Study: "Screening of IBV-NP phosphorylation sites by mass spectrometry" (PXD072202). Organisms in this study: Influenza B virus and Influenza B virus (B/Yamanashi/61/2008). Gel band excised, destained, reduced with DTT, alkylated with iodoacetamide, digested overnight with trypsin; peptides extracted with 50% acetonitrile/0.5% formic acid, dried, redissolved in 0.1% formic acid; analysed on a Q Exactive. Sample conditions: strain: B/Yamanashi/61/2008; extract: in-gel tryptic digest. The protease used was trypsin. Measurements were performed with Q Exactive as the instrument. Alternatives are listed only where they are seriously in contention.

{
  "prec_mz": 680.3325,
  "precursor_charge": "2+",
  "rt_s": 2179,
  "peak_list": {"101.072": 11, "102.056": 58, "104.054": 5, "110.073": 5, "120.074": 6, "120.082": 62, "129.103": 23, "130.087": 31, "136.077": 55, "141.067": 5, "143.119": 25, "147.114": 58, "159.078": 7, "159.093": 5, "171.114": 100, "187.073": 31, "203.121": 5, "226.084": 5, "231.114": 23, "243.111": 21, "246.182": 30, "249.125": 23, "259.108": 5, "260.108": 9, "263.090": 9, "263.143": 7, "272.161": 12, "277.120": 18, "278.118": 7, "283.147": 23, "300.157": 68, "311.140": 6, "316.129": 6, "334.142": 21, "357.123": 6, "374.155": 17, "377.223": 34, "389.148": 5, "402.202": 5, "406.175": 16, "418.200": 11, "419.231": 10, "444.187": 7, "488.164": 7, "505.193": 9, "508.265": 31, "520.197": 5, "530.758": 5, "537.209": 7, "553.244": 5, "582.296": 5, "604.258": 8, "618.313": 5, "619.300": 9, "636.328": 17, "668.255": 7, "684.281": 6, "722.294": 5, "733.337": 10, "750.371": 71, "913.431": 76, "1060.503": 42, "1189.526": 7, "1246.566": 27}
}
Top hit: LGEFYNQMMVK - 99%
Molecular formula: C61H94N14O17S2 | Precursor mass error: +10.4 ppm | Matched intensity: 85% | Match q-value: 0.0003 | Protein's organism: Influenza B | Observed mass: 1358.650 Da | Stretches of unproven order: none
Peak identities: imm Q at 101.072, imm E at 102.056, imm M at 104.054, imm F at 120.082, y(1)-H2O at 129.103, y(1)-NH3 at 130.087, imm Y at 136.077, a(2) at 143.119, y(1) at 147.114, int. GE-CO at 159.078, b(2) at 171.114, int. GE at 187.073, int. NQ at 243.111, y(2) at 246.182, int. EF-CO at 249.125, int. EF-H2O at 259.108, int. QM at 260.108, int. MM at 263.090, a(3) at 272.161, int. EF at 277.120, int. FY-CO at 283.147, b(3) at 300.157, int. FY at 311.140, int. GEF-H2O at 316.129, int. GEF at 334.142, y(3) at 377.223, int. YNQ at 406.175, int. NQMM at 505.193, y(4) at 508.265, y(8)^2 at 530.758, int. FYNQ at 553.244, y(5)-NH3 at 619.300, y(5) at 636.328, y(6)-NH3 at 733.337, y(6) at 750.371, y(7) at 913.431, y(8) at 1060.503, y(10) at 1246.566